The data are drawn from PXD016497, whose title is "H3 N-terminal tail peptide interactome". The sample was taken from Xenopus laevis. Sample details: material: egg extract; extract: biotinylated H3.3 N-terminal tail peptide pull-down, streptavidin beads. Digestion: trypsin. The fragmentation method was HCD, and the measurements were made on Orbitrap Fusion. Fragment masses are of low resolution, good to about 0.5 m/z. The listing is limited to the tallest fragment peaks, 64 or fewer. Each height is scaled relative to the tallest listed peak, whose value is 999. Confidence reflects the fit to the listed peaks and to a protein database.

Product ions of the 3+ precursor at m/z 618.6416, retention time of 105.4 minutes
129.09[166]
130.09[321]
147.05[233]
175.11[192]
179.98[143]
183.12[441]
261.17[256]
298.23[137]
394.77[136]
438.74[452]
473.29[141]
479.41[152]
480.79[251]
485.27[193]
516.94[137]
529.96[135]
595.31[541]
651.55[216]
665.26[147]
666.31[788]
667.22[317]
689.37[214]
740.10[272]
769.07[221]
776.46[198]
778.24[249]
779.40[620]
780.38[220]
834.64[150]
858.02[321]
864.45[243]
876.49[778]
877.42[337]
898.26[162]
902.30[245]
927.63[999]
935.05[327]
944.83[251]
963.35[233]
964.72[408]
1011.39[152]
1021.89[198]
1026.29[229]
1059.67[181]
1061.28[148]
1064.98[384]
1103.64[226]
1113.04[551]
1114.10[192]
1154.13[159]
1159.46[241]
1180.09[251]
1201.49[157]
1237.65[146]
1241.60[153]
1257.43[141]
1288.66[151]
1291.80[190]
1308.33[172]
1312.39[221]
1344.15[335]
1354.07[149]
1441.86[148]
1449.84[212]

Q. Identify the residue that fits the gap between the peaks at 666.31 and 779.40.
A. Difference 113.09, in line with leucine or isoleucine (L/I) (residue mass 113.08).

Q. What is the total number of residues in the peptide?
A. Number of residues: 16.

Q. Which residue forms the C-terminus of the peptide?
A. R (arginine).

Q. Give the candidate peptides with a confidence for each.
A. LM(ox)TDDWLSPLASSVFR
Reliability: 99%
Next best: -

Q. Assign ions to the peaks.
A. y1 = 175.11; b2 = 261.17; y5^2 = 298.23; y8^2 = 438.74; y9-18^2 = 473.29; b8-18^2 = 480.79; y5 = 595.31; y6 = 666.31; y6 13C = 667.22; y12^2 = 689.37; b6 = 778.24; y7 = 779.40; y7 13C = 780.38; y8 = 876.49; y8 13C = 877.42; b11-18 = 1241.60

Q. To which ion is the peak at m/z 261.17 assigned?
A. m/z 261.17 is b2: the first 2 residues (LM), charge 1+.

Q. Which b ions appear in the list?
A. b2 and b6.